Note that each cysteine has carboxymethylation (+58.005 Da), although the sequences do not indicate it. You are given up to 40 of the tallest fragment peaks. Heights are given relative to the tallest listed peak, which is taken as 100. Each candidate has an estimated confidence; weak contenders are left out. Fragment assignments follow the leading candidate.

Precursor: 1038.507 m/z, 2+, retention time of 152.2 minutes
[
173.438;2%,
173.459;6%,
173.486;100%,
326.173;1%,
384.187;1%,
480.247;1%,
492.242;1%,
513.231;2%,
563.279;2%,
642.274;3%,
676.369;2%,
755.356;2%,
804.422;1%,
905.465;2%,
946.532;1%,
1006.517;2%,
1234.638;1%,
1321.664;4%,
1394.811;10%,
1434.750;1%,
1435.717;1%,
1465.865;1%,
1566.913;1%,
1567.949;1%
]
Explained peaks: 1321.664 y12 | 642.274 b5 | 1006.517 y9 | 513.231 b4 | 563.279 y5 | 755.356 b6 | 676.369 y6 | 905.465 y8 | 1434.750 y13 | 492.242 y4 | 1234.638 y11 | 804.422 y7 | 384.187 b3
Proposed peptide: [Formyl]-NLQEEISDLTTQIAETSR [85%]
Mods: formylation on the N-terminus
Intensity explained: 17%
Cleavages seen: 11 of 17
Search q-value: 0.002
Neutral mass: 2074.999 Da
Residues whose order the peaks leave open: N1-Q3, D8-L9, E15-R18

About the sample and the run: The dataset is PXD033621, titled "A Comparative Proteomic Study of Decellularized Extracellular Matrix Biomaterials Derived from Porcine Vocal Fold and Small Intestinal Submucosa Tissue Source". The biological source of the sample is Sus scrofa. Conditions of this sample: material: vocal fold; treatment: native (not decellularized). enzyme=trypsin. These spectra were measured on Orbitrap Fusion.